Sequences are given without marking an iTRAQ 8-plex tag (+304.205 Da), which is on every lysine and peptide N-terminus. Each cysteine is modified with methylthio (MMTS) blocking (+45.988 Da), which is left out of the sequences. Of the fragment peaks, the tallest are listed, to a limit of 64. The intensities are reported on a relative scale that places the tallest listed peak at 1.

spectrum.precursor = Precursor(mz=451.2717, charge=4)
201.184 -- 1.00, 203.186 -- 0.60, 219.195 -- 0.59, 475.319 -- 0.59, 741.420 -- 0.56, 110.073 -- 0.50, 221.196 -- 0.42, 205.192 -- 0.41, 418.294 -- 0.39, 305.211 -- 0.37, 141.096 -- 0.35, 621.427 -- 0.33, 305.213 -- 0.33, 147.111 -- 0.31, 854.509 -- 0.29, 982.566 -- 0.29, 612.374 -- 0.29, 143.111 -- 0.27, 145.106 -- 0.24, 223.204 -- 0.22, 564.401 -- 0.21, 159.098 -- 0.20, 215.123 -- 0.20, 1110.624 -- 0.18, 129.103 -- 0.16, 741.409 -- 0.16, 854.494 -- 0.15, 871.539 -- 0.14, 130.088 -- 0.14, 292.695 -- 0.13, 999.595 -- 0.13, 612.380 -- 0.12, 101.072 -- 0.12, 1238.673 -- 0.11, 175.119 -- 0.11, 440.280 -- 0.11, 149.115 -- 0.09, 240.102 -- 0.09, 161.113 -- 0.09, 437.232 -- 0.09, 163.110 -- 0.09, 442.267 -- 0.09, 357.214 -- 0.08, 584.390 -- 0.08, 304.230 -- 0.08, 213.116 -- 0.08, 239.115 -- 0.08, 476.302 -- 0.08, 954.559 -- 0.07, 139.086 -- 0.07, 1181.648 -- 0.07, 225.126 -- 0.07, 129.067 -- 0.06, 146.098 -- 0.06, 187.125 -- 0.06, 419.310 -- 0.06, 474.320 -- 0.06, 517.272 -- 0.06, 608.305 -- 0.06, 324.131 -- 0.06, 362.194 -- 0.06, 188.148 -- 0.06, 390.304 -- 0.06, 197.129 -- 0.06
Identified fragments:
m/z 564.40: y2
m/z 621.43: y3
m/z 418.29: b1
m/z 475.32: b2
m/z 612.37: b3
m/z 741.42: b4
m/z 854.51: b5
m/z 982.57: b6
m/z 1110.62: b7
m/z 1181.65: b8
m/z 1238.67: b9
m/z 390.30: a1
m/z 584.39: a3
m/z 324.13: int. GHE
m/z 101.07: immonium Q
m/z 110.07: immonium H
m/z 305.21: intact tag
Top candidate: LGHELQQAGLK
Match probability: 0.99
Chemical formula: C66[13C]14H136N22[15N]2O22 | Calculated monoisotopic mass: 1801.0671 Da | Precursor mass error: -5.2 ppm | Cleavages seen: 9 of 10 | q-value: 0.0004 | Source protein: Nuclear mitotic apparatus protein 1 (NUMA1, Q14980) | Residues: 1655-1665 | Taxon: Homo sapiens

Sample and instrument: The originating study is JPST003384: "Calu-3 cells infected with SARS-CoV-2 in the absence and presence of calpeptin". The origin of the sample is Homo sapiens. Conditions of this sample: strain: Calu-3; material: cells. Digested with trypsin. Measurements were performed with TripleTOF 5600 as the instrument.